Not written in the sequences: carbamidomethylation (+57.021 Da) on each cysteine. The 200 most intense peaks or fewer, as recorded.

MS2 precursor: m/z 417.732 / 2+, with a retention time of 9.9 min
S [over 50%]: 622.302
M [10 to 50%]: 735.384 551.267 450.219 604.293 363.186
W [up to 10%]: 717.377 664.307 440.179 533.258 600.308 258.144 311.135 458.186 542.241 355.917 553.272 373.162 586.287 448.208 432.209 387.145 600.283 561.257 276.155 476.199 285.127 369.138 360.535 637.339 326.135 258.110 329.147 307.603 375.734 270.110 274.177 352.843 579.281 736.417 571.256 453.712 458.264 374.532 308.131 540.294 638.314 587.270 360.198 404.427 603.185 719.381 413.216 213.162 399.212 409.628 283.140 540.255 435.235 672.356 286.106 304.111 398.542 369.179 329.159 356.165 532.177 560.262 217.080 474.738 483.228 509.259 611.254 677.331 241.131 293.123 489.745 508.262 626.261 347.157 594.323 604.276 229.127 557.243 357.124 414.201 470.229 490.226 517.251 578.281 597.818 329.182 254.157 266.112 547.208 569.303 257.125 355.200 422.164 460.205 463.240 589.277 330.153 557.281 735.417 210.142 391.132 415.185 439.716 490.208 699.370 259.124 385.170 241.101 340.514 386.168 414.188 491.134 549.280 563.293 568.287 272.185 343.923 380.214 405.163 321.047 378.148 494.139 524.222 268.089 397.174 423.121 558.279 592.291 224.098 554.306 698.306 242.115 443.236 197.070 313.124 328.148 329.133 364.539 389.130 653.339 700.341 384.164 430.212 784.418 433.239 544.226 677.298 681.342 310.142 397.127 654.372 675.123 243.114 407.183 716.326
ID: VLATSSEK (prob. 99%)
Theoretical neutral mass: 833.4494 Da | Bond coverage: 6 of 7 | Protein: Probable GTP-binding protein EngB (engB, B8H1E7) | Location: 204-211 | Organism: Caulobacter vibrioides | Order not shown by the fragments: E7-K8
Matched peaks: 213.162 b(2) | 217.080 int(SE) | 258.144 y(2)-H2O | 276.155 y(2) | 286.106 int(SSE-H2O) | 304.111 int(SSE) | 347.157 int(ATSS) | 363.186 y(3) | 405.163 int(TSSE) | 432.209 y(4)-H2O | 450.219 y(4) | 533.258 y(5)-H2O | 551.267 y(5) | 604.293 y(6)-H2O | 622.302 y(6) | 717.377 y(7)-H2O | 735.384 y(7)

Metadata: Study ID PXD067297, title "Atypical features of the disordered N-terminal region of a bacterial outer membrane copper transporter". Material from Caulobacter vibrioides NA1000 was analysed. Experimental condition: strain: NA1000; medium: PYE. Cleavage enzyme: trypsin. The measurements were made on timsTOF Pro.